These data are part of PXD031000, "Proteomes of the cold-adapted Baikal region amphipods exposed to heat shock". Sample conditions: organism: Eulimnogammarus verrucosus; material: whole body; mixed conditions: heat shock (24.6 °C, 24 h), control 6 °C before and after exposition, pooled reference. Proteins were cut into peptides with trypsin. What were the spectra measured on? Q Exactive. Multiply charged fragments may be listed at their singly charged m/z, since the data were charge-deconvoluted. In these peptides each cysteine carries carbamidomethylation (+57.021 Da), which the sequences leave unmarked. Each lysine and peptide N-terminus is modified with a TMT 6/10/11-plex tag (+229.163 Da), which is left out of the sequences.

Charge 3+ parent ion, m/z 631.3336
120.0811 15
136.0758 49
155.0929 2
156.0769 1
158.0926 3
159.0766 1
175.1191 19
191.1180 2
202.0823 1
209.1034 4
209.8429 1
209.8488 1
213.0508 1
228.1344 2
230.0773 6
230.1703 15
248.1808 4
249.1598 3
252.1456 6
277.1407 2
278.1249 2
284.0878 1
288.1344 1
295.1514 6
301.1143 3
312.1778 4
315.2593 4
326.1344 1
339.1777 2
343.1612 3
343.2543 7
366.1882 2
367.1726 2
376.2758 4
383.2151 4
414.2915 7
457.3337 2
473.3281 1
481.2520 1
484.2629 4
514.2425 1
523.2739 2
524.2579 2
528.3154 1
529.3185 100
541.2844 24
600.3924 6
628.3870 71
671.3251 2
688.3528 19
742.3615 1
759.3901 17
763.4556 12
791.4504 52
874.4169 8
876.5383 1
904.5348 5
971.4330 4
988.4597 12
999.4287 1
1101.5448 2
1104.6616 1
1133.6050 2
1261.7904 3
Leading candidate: LADLYVNDAFGTAHR (near certain, 99%)
Modified residues: only the fixed ones
Formula: C82[13C]4H131N22[15N]O25
Theoretical neutral mass: 1890.9791 Da
Error: -0.1 ppm
Share of listed intensity explained: 65%
Bonds covered: 12 of 14
Observed mass: 1890.979 Da
Matched peaks: 175.1191 -> y1+; 312.1778 -> y2+; 383.2151 -> y3+; 484.2629 -> y4+; 541.2844 -> y5+; 688.3528 -> y6+; 759.3901 -> y7+; 874.4169 -> y8+; 988.4597 -> y9+; 343.2543 -> b1+; 414.2915 -> b2+; 529.3185 -> b3+; 904.5348 -> b6+; 1133.6050 -> b8+; 158.0926 -> y1-NH3+; 295.1514 -> y2-NH3+; 366.1882 -> y3-NH3+; 523.2739 -> y5-H2O+; 524.2579 -> y5-NH3+; 671.3251 -> y6-NH3+; 742.3615 -> y7-NH3+; 971.4330 -> y9-NH3+; 315.2593 -> a1+; 876.5383 -> a6+; 159.0766 -> internal GT; 202.0823 -> internal ND-CO; 209.1034 -> internal AH; 230.0773 -> internal ND; 301.1143 -> internal NDA; 367.1726 -> internal GTAH; 120.0811 -> imm(F); 136.0758 -> imm(Y); 230.1703 -> cleaved tag